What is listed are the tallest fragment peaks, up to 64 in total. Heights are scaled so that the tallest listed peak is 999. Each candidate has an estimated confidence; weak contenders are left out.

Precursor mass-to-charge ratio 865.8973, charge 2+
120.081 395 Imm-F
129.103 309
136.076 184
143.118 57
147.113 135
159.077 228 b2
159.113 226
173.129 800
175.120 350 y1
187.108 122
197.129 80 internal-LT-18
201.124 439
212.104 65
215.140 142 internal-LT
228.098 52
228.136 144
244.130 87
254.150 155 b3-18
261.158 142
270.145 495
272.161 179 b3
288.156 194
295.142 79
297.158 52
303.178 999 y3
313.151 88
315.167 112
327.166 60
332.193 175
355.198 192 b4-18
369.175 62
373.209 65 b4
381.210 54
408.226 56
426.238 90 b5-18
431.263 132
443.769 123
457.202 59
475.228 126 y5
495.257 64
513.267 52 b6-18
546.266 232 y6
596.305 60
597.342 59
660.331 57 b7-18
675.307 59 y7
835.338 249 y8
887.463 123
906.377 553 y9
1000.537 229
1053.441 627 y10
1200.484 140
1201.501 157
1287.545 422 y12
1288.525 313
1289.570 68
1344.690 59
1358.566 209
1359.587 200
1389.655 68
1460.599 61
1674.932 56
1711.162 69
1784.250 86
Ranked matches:
1. TGLTASFFAC[+57.0215]EAGDGAR, probability 99%
Formula: C73H111N21O26S; Monoisotopic mass: 1729.7730 Da; Mass error: +4.1 ppm; Cleavages seen: 12 of 16; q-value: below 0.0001; Source protein: Galactokinase (galK, A0AA87NSD9); Residues: 386-402; Precursor neutral mass: 1729.780 Da; Order not shown by the fragments: T1-G2, S6-F7, G13-D14, G15-A16

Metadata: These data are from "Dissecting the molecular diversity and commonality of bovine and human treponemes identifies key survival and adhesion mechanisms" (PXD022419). Recorded for this sample: material: cell pellet. Digested with trypsin. Acquisition instrument: Q Exactive.